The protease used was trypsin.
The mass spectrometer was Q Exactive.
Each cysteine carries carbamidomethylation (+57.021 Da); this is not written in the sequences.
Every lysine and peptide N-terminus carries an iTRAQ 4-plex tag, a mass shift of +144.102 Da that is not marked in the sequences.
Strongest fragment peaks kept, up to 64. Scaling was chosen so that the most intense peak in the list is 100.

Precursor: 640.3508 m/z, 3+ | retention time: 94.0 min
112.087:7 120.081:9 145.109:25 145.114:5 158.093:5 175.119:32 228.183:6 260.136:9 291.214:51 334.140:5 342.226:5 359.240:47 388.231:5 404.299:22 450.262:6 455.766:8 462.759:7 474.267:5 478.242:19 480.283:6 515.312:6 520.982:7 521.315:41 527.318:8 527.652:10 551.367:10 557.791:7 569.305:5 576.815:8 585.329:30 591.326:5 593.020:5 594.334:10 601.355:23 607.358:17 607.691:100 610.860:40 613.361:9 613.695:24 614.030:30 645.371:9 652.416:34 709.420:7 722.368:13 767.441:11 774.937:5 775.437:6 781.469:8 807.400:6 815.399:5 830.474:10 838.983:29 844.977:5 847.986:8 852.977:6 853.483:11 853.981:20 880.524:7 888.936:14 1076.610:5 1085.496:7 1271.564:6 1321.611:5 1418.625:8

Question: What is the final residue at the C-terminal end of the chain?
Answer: K (lysine).

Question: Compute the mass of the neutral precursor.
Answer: The m/z less the proton mass (1.00728), all multiplied by 3, is 1918.031 Da.

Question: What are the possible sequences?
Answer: DKS(ph)PSRLDTFLK (99%)

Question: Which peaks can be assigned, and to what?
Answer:
607.691  prec-H3PO4³⁺
291.214  y1
610.860  y9²⁺
652.416  y4
585.329  b8-H3PO4²⁺
145.109  tag ion
601.355  b3-H3PO4
404.299  y2
767.441  y5
551.367  y3
260.136  b1
120.081  imm. F
645.371  y10-H3PO4²⁺
781.469  y11-H3PO4²⁺
112.087  imm. R-NH3
880.524  y6
515.312  b2-NH3
569.305  int PSRLD

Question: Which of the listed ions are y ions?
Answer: y1, y2, y3, y4, y5, y6 and y9.

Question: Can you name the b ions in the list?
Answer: b1.

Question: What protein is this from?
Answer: Centrosomal protein of 135 kDa (Cep135, Q6P5D4), residues 437 to 448.

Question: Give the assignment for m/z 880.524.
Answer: m/z 880.524 is due to y6, that is, the last 6 residues (LDTFLK), charge 1+.